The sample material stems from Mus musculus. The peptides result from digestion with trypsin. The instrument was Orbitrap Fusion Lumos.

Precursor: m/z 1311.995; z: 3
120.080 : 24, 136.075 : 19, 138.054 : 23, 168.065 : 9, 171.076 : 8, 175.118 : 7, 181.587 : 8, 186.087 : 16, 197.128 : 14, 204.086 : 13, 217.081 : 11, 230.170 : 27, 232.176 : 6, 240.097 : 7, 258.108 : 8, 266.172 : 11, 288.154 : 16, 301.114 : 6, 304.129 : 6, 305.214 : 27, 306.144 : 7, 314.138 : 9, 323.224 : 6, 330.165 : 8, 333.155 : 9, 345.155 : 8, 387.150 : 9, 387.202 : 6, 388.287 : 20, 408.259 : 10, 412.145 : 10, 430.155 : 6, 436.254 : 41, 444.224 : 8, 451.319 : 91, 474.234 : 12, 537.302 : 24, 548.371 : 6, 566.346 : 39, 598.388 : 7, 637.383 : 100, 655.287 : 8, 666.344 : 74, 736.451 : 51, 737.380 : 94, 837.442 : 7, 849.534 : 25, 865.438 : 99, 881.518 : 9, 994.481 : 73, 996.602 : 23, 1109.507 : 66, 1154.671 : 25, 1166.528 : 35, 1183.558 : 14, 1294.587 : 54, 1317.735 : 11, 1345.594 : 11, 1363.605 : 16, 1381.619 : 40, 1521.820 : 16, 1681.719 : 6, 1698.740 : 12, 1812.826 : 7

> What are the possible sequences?
1. [TMTpro]-MTEAQEDGQSTSELIGQFGVGFYSAFLVADK[TMTpro] (0.99)

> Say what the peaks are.
y1+ 451.319 | y2+ 566.346 | y3+ 637.383 | y4+ 736.451 | y5+ 849.534 | y6+ 996.602 | y8+ 1154.671 | y9+ 1317.735 | y11+ 1521.820 | b1+ 436.254 | b2+ 537.302 | b3+ 666.344 | b4+ 737.380 | b5+ 865.438 | b6+ 994.481 | b7+ 1109.507 | b8+ 1166.528 | b9+ 1294.587 | b10+ 1381.619 | b13+ 1698.740 | b10-H2O+ 1363.605 | b13-NH3+ 1681.719 | a1+ 408.259 | a5+ 837.442 | internal-GQ 186.087 | internal-SE 217.081 | internal-QE-H2O 240.097 | internal-QE 258.108 | internal-DGQ 301.114 | internal-SAF 306.144 | internal-SEL 330.165 | internal-GQF 333.155 | internal-QEDG 430.155 | immonium F 120.080 | immonium Y 136.075 | whole tag 305.214

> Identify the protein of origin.
Endoplasmin (Hsp90b1, P08113), residues 178 to 208.

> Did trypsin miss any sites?
Missed sites: 0.